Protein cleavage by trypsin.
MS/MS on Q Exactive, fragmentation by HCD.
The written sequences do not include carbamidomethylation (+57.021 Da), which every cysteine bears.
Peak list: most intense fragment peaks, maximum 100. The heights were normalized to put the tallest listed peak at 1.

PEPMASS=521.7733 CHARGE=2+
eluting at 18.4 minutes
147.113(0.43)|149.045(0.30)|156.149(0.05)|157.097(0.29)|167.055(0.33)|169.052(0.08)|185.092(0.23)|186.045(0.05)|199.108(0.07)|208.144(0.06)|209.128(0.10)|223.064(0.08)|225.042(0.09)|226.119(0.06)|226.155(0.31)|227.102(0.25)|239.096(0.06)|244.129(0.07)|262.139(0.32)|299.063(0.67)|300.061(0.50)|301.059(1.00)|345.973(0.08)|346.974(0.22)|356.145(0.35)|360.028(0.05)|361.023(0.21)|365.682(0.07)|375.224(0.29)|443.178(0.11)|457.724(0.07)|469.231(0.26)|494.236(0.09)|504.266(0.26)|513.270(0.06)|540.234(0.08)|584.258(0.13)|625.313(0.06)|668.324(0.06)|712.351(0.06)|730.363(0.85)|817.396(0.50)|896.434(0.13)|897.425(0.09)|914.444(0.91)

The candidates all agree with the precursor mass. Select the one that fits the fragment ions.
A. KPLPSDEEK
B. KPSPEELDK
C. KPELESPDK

Candidate B. Matched ions (b and y): 6 for A, 12 for B and 7 for C.

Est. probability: 0.99
Marked peaks:
147.113	y1
157.097	PS-CO internal
185.092	PS internal
199.108	PE-CO internal
208.144	b2-H2O
209.128	b2-NH3
226.155	b2
227.102	PE internal
244.129	y2-H2O
262.139	y2
356.145	PEE internal
365.682	y6++
375.224	y3
443.178	SPEE internal
457.724	y8++
469.231	PEEL internal
504.266	y4
540.234	PSPEE internal
584.258	PEELD internal
668.324	b6
712.351	y6-H2O
730.363	y6
817.396	y7
896.434	b8
897.425	y8-NH3
914.444	y8